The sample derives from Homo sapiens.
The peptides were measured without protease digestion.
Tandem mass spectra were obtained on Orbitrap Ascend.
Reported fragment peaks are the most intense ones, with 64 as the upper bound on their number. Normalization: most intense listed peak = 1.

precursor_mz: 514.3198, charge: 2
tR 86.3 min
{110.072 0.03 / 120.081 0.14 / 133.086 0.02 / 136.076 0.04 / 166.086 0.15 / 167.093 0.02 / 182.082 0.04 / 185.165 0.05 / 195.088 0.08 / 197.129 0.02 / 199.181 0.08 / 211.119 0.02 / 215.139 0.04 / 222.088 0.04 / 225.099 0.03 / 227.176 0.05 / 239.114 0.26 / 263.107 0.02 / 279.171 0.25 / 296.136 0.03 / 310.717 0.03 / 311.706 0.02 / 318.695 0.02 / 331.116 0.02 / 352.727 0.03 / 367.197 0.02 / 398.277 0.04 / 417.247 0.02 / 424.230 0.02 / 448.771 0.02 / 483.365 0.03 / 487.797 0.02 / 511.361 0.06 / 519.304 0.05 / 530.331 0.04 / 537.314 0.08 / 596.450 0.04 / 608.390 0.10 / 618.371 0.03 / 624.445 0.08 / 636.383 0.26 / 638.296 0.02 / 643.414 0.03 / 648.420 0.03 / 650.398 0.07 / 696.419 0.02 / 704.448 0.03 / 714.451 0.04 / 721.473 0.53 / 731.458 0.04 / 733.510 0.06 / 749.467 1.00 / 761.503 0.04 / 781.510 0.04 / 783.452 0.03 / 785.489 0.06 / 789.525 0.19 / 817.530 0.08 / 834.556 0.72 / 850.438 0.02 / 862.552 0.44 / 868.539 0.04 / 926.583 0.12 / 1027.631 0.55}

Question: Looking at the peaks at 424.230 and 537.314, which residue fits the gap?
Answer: The residue mass of leucine or isoleucine (L/I) is 113.084, which matches the gap of 113.084.

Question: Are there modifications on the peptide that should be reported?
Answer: No.

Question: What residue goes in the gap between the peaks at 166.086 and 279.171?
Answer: The peaks are 113.085 apart, matching leucine or isoleucine (L/I) with residue mass 113.084.

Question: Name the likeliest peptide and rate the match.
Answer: {"THGKLVILF": 0.99}

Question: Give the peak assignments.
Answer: 166.086 -> y1 | 279.171 -> y2 | 789.525 -> y7 | 926.583 -> y8 | 239.114 -> b2 | 296.136 -> b3 | 424.230 -> b4 | 537.314 -> b5 | 636.383 -> b6 | 318.695 -> b6(2+) | 749.467 -> b7 | 862.552 -> b8 | 519.304 -> b5-H2O | 618.371 -> b6-H2O | 731.458 -> b7-H2O | 211.119 -> a2 | 608.390 -> a6 | 721.473 -> a7 | 834.556 -> a8 | 1027.631 -> precursor | 167.093 -> int HG-CO | 195.088 -> int HG | 199.181 -> int IL-CO | 227.176 -> int IL | 398.277 -> int GKLV | 110.072 -> Imm-H | 120.081 -> Imm-F

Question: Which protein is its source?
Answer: Transmembrane protein 164 (TMEM164, Q5U3C3), residues 266 to 274.

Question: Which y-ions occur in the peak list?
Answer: y1, y2, y7 and y8.

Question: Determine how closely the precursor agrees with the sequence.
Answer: The m/z should be 514.3186 in theory, so the error is +2.4 ppm.